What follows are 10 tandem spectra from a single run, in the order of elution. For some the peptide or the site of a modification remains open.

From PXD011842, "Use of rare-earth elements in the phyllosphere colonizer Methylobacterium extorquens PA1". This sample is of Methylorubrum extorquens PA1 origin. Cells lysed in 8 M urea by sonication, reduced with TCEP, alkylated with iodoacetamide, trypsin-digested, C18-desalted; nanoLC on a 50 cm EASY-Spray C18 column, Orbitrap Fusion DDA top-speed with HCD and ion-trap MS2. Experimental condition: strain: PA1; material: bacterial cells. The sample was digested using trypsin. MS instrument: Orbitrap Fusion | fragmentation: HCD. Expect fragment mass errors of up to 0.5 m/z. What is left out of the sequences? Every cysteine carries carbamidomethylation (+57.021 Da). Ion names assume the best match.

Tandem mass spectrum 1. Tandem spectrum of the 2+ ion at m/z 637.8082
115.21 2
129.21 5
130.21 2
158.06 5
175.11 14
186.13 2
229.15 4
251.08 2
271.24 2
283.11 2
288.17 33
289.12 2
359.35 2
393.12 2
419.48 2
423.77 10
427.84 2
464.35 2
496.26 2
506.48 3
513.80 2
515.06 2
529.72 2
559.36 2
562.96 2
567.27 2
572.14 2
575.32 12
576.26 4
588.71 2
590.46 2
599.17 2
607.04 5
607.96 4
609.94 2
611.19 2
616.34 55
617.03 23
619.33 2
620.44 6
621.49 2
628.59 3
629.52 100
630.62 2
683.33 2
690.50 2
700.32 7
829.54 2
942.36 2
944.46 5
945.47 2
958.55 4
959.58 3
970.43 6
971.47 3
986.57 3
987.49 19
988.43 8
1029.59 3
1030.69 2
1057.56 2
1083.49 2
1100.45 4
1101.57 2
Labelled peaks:
  175.11 y1 +R
  288.17 y2 +I
  575.32 y5 +GTE
  423.77 y7^2+ +RD
  559.36 y10^2+ +AAE
  229.15 b2 +(carb)-NA
  700.32 b6
  987.49 b9 +GTE
  271.24 y2-NH3
  958.55 y8-NH3
  1029.59 y9-NH3
  283.11 b3-NH3
  970.43 b9-NH3
  1083.49 b10-NH3
  576.26 y5 iso1
  959.58 y8-NH3 iso1
  971.47 b9-NH3 iso1
  988.43 b9 iso1
  1030.69 y9-NH3 iso1
Proposed peptide: (carb)-NAAERDGTEIR
Estimated confidence: 0.85
Mass error: +0.6 ppm; Explained intensity: 33%; From protein: Translation initiation factor IF-2 (infB, A0A2N9AQR3); Position in protein: 856-866; Measured neutral mass: 1273.602 Da

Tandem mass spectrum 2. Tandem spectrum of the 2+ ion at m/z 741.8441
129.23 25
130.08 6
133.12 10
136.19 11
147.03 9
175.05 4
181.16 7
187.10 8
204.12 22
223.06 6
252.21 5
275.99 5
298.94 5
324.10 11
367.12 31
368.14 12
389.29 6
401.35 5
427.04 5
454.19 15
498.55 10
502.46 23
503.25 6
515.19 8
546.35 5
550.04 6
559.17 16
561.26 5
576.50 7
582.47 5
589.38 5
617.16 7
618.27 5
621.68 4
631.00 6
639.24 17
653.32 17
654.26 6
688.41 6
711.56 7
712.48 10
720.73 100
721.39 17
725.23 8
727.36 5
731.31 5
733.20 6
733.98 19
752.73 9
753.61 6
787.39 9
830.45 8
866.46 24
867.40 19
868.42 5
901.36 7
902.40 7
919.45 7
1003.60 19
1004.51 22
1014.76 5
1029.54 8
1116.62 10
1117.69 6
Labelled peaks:
  147.03 y1 +K
  204.12 y2 +G
  454.19 y4 +SY
  653.32 y6 +AQ
  866.46 y8 +NV
  1003.60 y9 +H
  502.46 y9^2+
  1116.62 y10 +I
  617.16 b4
  731.31 b5 +N
  830.45 b6 +V
  901.36 b7 +A
  1029.54 b8 +Q
  187.10 y2-NH3
  589.38 a4
  367.12 b2 or y3
  136.19 immonium Y
  654.26 y6 iso1
  1117.69 y10 iso1
Proposed peptide: (carb)-YCIHNVAQSYGK
Estimated confidence: 0.75
Measured neutral mass: 1481.674 Da

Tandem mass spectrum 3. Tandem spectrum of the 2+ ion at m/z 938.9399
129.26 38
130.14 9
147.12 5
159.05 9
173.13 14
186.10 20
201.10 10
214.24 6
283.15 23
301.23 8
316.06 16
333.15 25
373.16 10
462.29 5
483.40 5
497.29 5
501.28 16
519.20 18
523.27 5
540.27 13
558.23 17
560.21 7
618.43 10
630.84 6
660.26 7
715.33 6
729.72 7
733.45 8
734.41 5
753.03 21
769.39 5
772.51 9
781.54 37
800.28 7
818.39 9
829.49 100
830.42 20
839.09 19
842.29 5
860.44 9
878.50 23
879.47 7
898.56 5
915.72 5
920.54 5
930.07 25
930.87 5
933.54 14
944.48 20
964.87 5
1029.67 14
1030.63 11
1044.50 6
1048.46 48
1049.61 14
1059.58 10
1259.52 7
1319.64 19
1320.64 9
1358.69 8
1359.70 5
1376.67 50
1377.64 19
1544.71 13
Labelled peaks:
  147.12 y1 +K
  333.15 y2 +W
  462.29 y3 +E
  519.20 y4 +G
  618.43 y5 +V
  829.49 y7 +PN
  944.48 y8 +D
  1059.58 y9 +D
  1319.64 y11 +PY
  660.26 y11^2+
  1376.67 y12 +G
  753.03 y13^2+ +K
  781.54 y14^2+ +G
  839.09 y15^2+ +D
  201.10 b2 +SL
  316.06 b3 +D
  373.16 b4 +G
  501.28 b5 +K
  558.23 b6 +G
  818.39 b8 +PY
  933.54 b9 +D
  1048.46 b10 +D
  1259.52 b12 +PN
  1544.71 b15 +VGE
  129.26 y1-H2O
  715.33 y6-NH3
  483.40 b5-H2O
  540.27 b6-H2O
  800.28 b8-H2O
  173.13 a2
  930.07 precursor-H2O^2+
  159.05 immonium W
  830.42 y7 iso1
  1049.61 b10 iso1
  1320.64 y11 iso1
  1377.64 y12 iso1
Proposed peptide: SLDGKGPYDDPNVGEWK
Estimated confidence: 0.99
Mass error: +0.7 ppm; Explained intensity: 75%; Measured neutral mass: 1875.865 Da

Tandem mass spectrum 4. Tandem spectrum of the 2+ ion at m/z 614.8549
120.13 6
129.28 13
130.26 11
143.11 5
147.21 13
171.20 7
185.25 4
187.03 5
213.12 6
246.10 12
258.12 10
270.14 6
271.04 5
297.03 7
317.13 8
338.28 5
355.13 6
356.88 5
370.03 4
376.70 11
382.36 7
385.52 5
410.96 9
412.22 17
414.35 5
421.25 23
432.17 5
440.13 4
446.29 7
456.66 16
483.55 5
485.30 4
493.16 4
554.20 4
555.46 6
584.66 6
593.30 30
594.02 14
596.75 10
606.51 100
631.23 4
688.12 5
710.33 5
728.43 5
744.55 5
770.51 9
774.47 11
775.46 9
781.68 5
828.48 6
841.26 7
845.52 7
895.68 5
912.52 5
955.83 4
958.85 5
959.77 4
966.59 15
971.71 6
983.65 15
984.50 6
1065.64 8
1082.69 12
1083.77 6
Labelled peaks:
  147.21 y1 +K
  246.10 y2 +V
  744.55 y8
  485.30 b4
  770.51 b7 +LAT
  912.52 b9 +AA
  983.65 b10 +A
  1082.69 b11 +V
  129.28 y1-H2O
  966.59 b10-NH3
  1065.64 b11-NH3
  421.25 b8^2+ or y9-H2O^2+
  984.50 b10 iso1
  1083.77 b11 iso1
Proposed peptide: (carb)-RGIDLATAAAVK
Estimated confidence: 0.60
Measured neutral mass: 1227.695 Da

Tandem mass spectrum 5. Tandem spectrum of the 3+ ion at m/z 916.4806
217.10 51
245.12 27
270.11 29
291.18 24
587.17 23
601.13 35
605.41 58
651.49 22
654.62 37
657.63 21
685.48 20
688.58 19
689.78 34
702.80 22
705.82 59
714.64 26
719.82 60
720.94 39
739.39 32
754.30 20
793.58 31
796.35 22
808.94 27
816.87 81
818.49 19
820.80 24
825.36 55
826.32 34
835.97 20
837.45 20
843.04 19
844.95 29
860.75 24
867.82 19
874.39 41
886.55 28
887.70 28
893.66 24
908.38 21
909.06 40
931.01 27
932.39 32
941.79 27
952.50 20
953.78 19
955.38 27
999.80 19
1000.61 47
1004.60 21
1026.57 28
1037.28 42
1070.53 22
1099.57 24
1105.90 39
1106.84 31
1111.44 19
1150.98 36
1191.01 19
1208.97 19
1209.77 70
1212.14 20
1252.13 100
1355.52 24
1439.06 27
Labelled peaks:
  291.18 y3 +SGK
  587.17 y7
  886.55 y10 +AID
  654.62 y14^2+
  1150.98 y23^2+
  1252.13 y25^2+ +SD
  245.12 b2 +MI
  719.82 b13^2+
  825.36 b15^2+ +PL
  874.39 b16^2+ +V
  931.01 b17^2+ +I
  867.82 b26^3+
  217.10 a2
Proposed peptide: MISDDIAVHRDNAPLVIAIDGPAASGK selected as M+1
Estimated confidence: 0.95
Explained intensity: 26%; From protein: Cytidylate kinase (cmk, A0A2N9ASR6); Position in protein: 1-27; Measured neutral mass: 2746.420 Da (M+1 peak)

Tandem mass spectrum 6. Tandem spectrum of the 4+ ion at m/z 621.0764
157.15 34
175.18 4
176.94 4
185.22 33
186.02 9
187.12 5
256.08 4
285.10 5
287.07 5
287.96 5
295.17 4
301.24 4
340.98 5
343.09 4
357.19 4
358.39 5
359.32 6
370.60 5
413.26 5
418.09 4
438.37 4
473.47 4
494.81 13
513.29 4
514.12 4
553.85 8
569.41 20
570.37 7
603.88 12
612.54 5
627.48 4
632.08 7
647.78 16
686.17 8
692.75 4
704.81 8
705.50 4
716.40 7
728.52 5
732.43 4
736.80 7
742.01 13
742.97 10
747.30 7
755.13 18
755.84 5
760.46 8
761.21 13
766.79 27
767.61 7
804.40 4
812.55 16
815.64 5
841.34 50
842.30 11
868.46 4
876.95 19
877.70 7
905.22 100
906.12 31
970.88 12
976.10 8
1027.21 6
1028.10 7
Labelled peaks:
  175.18 y1 +R
  359.32 y3 +IA
  569.41 y5 +PL
  716.40 y6 +F
  815.64 y7 +V
  755.13 y13^2+
  812.55 y14^2+ +D
  876.95 y16^2+ +AG
  905.22 y17^2+ +G
  603.88 y17^3+
  970.88 y18^2+ +M
  647.78 y18^3+
  704.81 y20^3+ +GN
  766.79 y22^3+ +AN(deam)
  185.22 b2 +AL
  256.08 b3 +A
  157.15 a2 or y1-H2O
  841.34 y15^2+ or b10-NH3
  570.37 y5 iso1
Proposed peptide: ALAN(deam)GNMGAGDFVRPGHVFPLIAR
Estimated confidence: 0.60
Also possible: ALANGN(deam)MGAGDFVRPGHVFPLIAR 0.20
The doubt is over which residue is modified.
Measured neutral mass: 2480.276 Da

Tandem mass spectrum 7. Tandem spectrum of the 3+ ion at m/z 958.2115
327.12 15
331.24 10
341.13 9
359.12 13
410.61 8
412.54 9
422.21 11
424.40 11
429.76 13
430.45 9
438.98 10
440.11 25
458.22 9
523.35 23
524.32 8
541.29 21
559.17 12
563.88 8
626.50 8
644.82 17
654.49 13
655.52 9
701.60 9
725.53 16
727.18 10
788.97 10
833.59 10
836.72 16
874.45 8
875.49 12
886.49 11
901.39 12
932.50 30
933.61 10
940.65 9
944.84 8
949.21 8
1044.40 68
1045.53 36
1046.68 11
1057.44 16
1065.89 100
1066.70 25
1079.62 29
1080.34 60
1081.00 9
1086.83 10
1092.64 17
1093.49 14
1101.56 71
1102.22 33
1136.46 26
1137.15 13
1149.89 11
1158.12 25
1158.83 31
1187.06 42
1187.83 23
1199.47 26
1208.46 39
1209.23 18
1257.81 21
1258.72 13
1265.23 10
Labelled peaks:
  331.24 y3 +GVR
  701.60 y7
  875.49 y9 +SS
  932.50 y10 +G
  523.35 y11^2+ +I
  1158.83 y12 +I
  1257.81 y13 +V
  836.72 y16^2+ +K(carb)DK
  886.49 y17^2+ +V
  1065.89 y20^2+ +PYV
  1101.56 y21^2+ +A
  1158.12 y22^2+ +I
  1208.46 y23^2+ +T
  458.22 b5
  559.17 b6 +T
  1086.83 b21^2+
  626.50 y6-H2O
  541.29 b6-H2O
  654.49 b7-H2O
  725.53 b8-H2O
  933.61 y10 iso1
  1258.72 y13 iso1
Proposed peptide: VGSTLTIAPYVVK(carb)DKVIIGSSGAELGVR
Estimated confidence: 0.45
Also possible: VGSTLTIAPYVVKDK(carb)VIIGSSGAELGVR 0.45
The doubt is over which residue is modified.
Measured neutral mass: 2871.613 Da

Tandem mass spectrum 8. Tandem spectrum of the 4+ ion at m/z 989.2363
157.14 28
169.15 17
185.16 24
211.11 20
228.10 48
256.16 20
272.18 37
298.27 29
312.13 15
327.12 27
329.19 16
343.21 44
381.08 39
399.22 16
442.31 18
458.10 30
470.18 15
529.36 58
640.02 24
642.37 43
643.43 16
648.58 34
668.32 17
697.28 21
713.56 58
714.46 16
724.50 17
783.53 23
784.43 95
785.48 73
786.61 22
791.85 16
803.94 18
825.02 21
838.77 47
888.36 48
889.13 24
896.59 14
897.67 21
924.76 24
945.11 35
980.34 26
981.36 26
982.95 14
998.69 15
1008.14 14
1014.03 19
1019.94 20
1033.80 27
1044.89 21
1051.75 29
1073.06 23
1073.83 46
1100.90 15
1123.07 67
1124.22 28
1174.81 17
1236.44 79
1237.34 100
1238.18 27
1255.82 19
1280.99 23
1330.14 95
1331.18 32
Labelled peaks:
  272.18 y2 +PR
  343.21 y3 +A
  458.10 y4 +D
  529.36 y5 +A
  784.43 y8 +AAL
  897.67 y9 +I
  648.58 y13^2+
  803.94 y16^2+ +PDV
  185.16 b2 +AL
  256.16 b3 +A
  1174.81 b23^2+
  783.53 b23^3+
  1280.99 b25^2+ +PD
  1330.14 b26^2+ +V
  1019.94 b30^3+
  228.10 a3
  157.14 a2 or y1-H2O
  642.37 y6 or b7
  713.56 y7 or b8
Proposed peptide: ALAEAN(deam)AAVWYTVGTHPHGAAEEPDVPAETIAALADAPR
Estimated confidence: 0.60
Measured neutral mass: 3952.916 Da

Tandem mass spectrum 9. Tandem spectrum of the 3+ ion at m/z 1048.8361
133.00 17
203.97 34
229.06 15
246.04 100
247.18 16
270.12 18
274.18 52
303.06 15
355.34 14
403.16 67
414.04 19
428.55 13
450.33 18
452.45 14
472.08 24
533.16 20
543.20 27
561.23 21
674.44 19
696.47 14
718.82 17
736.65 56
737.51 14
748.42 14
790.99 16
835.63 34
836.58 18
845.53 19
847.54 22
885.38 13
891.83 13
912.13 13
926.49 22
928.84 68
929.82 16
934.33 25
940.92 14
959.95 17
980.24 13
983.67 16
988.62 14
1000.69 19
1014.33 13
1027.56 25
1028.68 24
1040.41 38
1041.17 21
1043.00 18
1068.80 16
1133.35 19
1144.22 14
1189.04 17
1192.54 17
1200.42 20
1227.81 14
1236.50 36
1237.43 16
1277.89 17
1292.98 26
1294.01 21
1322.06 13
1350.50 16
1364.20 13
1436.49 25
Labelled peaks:
  203.97 y2 +GK
  303.06 y3 +V
  450.33 y4 +F
  736.65 y7 +SQA
  835.63 y8 +V
  1277.89 y12
  928.84 y17^2+
  1200.42 y22^2+
  274.18 b2 +CL
  403.16 b3 +E
  561.23 b5 +SA
  674.44 b6 +I
  543.20 b5-H2O
  133.00 a1
  246.04 a2
  934.33 b17^2+ or y9
  1040.41 b19-H2O^2+ or b19-NH3^2+
  737.51 y7 iso1
  836.58 y8 iso1
Proposed peptide: CLESAIANAENNHDLDVDDLVVSQAFVGK selected as M+1
Estimated confidence: 0.35
Also possible: CLESAIAN(deam)AENNHDLDVDDLVVSQAFVGK 0.35; CLESAIANAENN(deam)HDLDVDDLVVSQAFVGK 0.10; CLESAIANAEN(deam)NHDLDVDDLVVSQAFVGK 0.05
From protein: Large ribosomal subunit protein uL22 (rplV, A9W4Q6); Position in protein: 62-90; Measured neutral mass: 3143.486 Da (M+1 peak)

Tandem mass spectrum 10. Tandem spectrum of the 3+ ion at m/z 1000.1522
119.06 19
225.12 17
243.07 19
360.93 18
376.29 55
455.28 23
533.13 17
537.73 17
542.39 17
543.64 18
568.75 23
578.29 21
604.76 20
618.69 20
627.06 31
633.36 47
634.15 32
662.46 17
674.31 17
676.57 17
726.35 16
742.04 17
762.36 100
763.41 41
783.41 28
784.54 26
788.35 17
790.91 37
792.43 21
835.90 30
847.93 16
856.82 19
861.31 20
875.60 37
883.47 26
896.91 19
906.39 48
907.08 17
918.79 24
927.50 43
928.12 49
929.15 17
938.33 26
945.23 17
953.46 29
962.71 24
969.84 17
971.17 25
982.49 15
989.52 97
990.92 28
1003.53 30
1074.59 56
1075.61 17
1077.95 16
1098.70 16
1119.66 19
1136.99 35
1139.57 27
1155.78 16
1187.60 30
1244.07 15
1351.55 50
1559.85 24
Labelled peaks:
  376.29 y4
  633.36 y6 +EQ
  762.36 y7 +E
  875.60 y8 +I
  1003.53 y9 +Q
  1074.59 y10 +A
  537.73 y10^2+
  1187.60 y11 +L
  1077.95 y20^2+
  918.79 y25^3+
  627.06 b12^2+
  1351.55 b13 +V
  676.57 b13^2+
  742.04 b14^2+ +M
  792.43 b15^2+ +T
  906.39 b17^2+ +QV
  962.71 b18^2+ +L
  783.41 b15-H2O^2+
  856.82 y23^3+ or b16^2+
  953.46 a9 or b18-H2O^2+
  763.41 y7 iso1
  1075.61 y10 iso1
Proposed peptide: VGSDALWDHAEAVMTQVLAQIEEQSGGR selected as M+1
Estimated confidence: 0.98
Explained intensity: 43%; From protein: Threonine--tRNA ligase (thrS, A0A2N9AS65); Position in protein: 433-460; Measured neutral mass: 2997.435 Da (M+1 peak)